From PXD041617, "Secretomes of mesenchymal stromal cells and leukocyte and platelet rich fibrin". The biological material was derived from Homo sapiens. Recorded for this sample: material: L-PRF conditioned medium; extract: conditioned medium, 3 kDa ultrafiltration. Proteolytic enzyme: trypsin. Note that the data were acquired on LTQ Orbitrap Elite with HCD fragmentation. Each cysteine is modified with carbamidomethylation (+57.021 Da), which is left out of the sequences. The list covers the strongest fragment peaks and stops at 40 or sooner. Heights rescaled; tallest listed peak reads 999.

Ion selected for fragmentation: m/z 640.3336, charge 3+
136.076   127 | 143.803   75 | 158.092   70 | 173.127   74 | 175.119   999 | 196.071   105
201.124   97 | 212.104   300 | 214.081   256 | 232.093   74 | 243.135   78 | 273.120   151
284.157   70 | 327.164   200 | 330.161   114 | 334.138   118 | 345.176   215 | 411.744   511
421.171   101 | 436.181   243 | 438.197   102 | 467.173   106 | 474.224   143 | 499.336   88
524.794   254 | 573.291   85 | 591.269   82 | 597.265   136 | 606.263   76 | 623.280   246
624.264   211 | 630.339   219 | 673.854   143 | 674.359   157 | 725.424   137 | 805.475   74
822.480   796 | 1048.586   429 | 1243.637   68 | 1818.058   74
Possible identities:
1. [Carbamyl]-TSLEVSPNPEPPEKPVR, probability 90%
Mods: carbamylation on the N-terminus
Chemical formula: C83H135N23O29
Mass error: -0.3 ppm
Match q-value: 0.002
Protein: Bridging integrator 2 (BIN2, Q9UBW5)
Protein positions: 461-477
Taxon: Homo sapiens
Order taken from the database: T1-S2, P7-N8, P9-E10, P12-E13, K14-V16
Annotated peaks:
mz,ion
175.119,y_1+
499.336,y_4+
725.424,y_6+
822.480,y_7+
411.744,y_7++
1048.586,y_9+
524.794,y_9++
630.339,y_11++
673.854,y_12++
232.093,b_2+
345.176,b_3+
474.224,b_4+
573.291,b_5+
158.092,y_1-NH3+
214.081,b_2-H2O+
327.164,b_3-H2O+
173.127,int. SL-CO
201.124,int. SL
212.104,int. PN
243.135,int. LE
438.197,int. PNPE
674.359,y_12++ isotope